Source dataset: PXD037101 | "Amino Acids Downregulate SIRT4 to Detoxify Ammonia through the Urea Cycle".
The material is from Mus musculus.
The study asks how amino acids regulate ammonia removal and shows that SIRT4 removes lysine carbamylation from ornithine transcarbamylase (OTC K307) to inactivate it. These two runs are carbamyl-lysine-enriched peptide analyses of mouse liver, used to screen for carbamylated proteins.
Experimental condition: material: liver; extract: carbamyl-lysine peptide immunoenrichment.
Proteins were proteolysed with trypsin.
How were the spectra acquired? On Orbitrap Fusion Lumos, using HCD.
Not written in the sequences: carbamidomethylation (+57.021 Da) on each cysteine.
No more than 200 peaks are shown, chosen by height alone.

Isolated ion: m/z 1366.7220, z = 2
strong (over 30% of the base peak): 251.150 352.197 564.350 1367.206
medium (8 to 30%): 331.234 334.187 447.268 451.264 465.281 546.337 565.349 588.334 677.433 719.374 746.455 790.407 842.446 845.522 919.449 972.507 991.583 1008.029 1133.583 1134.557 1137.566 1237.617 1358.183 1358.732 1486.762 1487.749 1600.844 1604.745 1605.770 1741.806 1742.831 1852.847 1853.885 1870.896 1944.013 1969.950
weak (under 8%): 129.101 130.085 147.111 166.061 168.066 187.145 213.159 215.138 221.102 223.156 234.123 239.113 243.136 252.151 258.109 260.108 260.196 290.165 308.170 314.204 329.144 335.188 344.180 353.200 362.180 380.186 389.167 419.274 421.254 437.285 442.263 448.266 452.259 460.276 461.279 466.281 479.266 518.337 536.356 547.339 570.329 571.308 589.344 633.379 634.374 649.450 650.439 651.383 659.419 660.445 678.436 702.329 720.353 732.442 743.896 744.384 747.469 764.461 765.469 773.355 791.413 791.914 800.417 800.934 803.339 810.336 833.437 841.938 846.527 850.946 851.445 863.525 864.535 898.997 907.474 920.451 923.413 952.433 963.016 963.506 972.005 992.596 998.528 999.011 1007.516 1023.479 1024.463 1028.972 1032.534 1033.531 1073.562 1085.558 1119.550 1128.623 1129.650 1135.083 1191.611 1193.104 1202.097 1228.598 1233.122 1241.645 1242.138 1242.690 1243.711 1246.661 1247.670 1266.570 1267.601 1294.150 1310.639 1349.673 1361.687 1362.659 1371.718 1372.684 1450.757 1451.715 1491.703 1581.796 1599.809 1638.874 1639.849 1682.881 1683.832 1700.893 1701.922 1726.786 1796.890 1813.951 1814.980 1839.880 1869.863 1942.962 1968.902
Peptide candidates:
* IHTIVISVQHNEDITLEAMQEALK: 99%
Modified residues: none
Elemental formula: C119H198N32O39S
Matched intensity: 54%
Bond coverage: 21 of 23
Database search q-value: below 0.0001
Protein: S-adenosylmethionine synthase isoform type-1 (Mat1a, Q91X83)
Residues: 201-224
Protein's organism: Mus musculus
Residues the ladder does not order: I1-H2, H10-N11
Fragment ions:
129.101 → y(1)-H2O
130.085 → y(1)-NH3
147.111 → y(1)
213.159 → IV internal
215.138 → TI internal
221.102 → HT-H2O internal
223.156 → a(2)
239.113 → HT internal
251.150 → b(2)
252.151 → b(2) iso1
258.109 → QE internal
260.196 → y(2)
314.204 → y(3)-NH3
329.144 → QEA internal
331.234 → y(3)
334.187 → b(3)-H2O
335.188 → b(3)-H2O iso1
344.180 → TLE internal
352.197 → b(3)
353.200 → b(3) iso1
437.285 → a(4)
442.263 → y(4)-H2O
447.268 → b(4)-H2O
451.264 → HTIV internal
460.276 → y(4)
461.279 → y(4) iso1
465.281 → b(4)
466.281 → b(4) iso1
536.356 → a(5)
546.337 → b(5)-H2O
547.339 → b(5)-H2O iso1
564.350 → b(5)
565.349 → b(5) iso1
570.329 → y(5)-H2O
571.308 → y(5)-NH3
588.334 → y(5)
659.419 → b(6)-H2O
677.433 → b(6)
678.436 → b(6) iso1
719.374 → y(6)
743.896 → b(13)²⁺
746.455 → b(7)-H2O
764.461 → b(7)
765.469 → b(7) iso1
790.407 → y(7)
791.413 → y(7) iso1
800.417 → b(14)²⁺
841.938 → b(15)-H2O²⁺
842.446 → b(15)-NH3²⁺
845.522 → b(8)-H2O
846.527 → b(8)-H2O iso1
850.946 → b(15)²⁺
851.445 → b(15)²⁺ iso1
863.525 → b(8)
864.535 → b(8) iso1
907.474 → b(16)²⁺
919.449 → y(8)
920.451 → y(8) iso1
963.016 → b(17)-H2O²⁺
963.506 → b(17)-NH3²⁺
972.005 → b(17)²⁺
991.583 → b(9)
998.528 → b(18)-H2O²⁺
999.011 → b(18)-NH3²⁺
1007.516 → b(18)²⁺
1032.534 → y(9)
1033.531 → y(9) iso1
1133.583 → y(10)
1134.557 → y(20)²⁺
1193.104 → b(21)-NH3²⁺
1228.598 → b(22)-NH3²⁺
1233.122 → y(22)-NH3²⁺
1241.645 → y(22)²⁺
1242.138 → y(22)²⁺ iso1
1242.690 → b(11)
1246.661 → y(11)
1247.670 → y(11) iso1
1358.183 → parent-NH3²⁺
1361.687 → y(12)
1371.718 → b(12)
1486.762 → b(13)
1682.881 → b(15)-H2O
1683.832 → b(15)-NH3
1700.893 → b(15)
1741.806 → y(15)
1813.951 → b(16)
1852.847 → y(16)-NH3
1869.863 → y(16)